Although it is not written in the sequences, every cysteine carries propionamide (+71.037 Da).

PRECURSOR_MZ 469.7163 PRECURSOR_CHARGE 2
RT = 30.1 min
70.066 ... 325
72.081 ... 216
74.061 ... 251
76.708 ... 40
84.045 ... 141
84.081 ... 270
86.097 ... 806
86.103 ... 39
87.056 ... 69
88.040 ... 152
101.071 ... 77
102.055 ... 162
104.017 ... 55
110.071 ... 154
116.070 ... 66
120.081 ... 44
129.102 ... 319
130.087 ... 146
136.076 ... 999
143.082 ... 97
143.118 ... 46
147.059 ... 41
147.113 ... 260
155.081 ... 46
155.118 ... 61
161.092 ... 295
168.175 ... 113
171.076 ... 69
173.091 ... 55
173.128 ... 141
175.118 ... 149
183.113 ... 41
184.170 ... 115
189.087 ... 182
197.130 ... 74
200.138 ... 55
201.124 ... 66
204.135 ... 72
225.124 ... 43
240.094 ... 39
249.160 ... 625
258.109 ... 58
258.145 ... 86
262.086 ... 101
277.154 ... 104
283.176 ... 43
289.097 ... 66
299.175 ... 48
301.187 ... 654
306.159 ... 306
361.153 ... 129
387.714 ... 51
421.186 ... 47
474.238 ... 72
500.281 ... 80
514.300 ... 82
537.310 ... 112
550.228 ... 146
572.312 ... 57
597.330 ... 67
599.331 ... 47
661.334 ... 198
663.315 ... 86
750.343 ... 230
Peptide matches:
  TSSLEDMR	firm, 99%
Modified residues: none | Formula: C36H63N11O16S | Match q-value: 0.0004 | Species: Bos taurus | Precursor neutral mass: 937.418 Da | Peptide ends: one end was not made by the enzyme | Residues whose order the peaks leave open: T1-S2
Fragment annotation: y1+ 175.12, y2+ 306.16, y3+ 421.19, y4+ 550.23, y5+ 663.32, y6+ 750.34, b2+ 189.09, b2-H2O+ 171.08, b3-H2O+ 258.11, a1+ 74.06, a2+ 161.09, Imm-E-H2O 84.05, Imm-L/I 86.10, Imm-D 88.04, Imm-E 102.06

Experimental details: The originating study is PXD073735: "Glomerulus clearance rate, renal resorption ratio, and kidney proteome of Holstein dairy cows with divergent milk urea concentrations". The sample originates from Bos taurus. Experimental condition: strain: German Holstein; material: kidney cortex and medulla; medium: total mixed ration, 15% crude protein. The protein sample was treated with trypsin for digestion. Recorded on Q Exactive HF.